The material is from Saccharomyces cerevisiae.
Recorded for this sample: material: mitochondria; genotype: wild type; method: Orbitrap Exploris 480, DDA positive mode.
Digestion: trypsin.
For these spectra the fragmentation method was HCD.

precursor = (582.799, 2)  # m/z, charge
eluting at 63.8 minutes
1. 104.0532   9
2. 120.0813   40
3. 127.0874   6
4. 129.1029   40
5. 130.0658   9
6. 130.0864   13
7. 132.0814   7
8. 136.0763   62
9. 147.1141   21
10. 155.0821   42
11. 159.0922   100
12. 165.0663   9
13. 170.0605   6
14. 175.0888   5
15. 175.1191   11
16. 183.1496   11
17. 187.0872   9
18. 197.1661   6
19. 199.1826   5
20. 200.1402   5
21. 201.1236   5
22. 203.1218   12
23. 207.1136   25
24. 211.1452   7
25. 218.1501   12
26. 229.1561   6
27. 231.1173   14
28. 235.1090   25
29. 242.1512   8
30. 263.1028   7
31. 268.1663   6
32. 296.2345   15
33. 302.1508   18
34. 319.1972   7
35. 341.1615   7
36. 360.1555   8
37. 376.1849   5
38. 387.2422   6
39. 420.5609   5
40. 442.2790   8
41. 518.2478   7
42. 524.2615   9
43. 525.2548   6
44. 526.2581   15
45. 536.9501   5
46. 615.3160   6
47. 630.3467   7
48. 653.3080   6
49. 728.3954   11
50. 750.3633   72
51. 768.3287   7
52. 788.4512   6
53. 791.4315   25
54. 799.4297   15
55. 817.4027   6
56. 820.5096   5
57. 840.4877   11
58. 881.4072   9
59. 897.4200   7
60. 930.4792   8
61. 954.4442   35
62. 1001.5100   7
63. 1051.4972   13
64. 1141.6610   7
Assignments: imm(W) (159.0922), y5 (750.3633), imm(Y) (136.0763), int PG (155.0821), imm(F) (120.0813), y7 (954.4442), int PGF (302.1508), y8^2+ (526.2581), y8 (1051.4972), a2 (183.1496), y1 (175.1191), y3 (524.2615), y6 (897.4200), b2 (211.1452), int PG-28 (127.0874), y4 (653.3080), b3 (268.1663)
Putative IDs:
1. LPGFPEWYR	0.98
Modified residues: none; Monoisotopic mass: 1163.5764 Da; Share of listed intensity explained: 49%; Cleavages seen: 7 of 8; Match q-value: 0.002; Source protein: DNA polymerase gamma (MIP1, P15801); Residues: 459-467; Taxon: Saccharomyces cerevisiae; Order not fixed by the main ion series: W7-Y8